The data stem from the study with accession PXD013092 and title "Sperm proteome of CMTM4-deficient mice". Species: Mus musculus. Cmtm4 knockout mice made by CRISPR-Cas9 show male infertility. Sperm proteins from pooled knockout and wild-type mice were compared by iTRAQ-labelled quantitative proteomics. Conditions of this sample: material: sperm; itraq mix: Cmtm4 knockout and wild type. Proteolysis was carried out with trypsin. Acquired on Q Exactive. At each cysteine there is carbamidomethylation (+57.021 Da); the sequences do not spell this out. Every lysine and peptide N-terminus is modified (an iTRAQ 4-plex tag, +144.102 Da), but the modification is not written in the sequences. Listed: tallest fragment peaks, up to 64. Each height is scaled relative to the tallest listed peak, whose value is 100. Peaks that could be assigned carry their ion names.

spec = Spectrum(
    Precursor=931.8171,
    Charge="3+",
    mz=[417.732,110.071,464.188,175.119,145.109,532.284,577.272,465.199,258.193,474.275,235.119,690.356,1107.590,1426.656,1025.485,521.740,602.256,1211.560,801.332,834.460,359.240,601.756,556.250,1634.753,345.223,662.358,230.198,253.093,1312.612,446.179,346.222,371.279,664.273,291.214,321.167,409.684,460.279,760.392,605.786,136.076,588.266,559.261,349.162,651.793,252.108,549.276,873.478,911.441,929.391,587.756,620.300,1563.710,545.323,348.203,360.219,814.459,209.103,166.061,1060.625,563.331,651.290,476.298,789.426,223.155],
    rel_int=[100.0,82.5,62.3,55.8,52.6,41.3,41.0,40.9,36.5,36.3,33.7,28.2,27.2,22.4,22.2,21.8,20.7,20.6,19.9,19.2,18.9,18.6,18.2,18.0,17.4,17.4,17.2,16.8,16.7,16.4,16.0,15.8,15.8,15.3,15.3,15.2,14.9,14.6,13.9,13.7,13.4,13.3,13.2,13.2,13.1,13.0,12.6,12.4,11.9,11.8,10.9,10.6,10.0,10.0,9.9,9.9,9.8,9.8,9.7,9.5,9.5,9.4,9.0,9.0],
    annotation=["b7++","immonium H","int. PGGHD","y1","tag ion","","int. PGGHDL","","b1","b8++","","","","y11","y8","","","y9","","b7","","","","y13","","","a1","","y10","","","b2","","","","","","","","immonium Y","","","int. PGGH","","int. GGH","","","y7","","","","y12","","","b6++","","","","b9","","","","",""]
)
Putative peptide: LLPGGHDLLVAHNTWNSYQNMLR, confident, 99%
Modified residues: only the fixed ones
Chemical formula: C122[13C]3H193N36[15N]O34S
Precursor error: -0.3 ppm
Explained intensity: 51%
Protein match: Putative phospholipase B-like 2 (Plbd2, Q3TCN2)
Organism: Mus musculus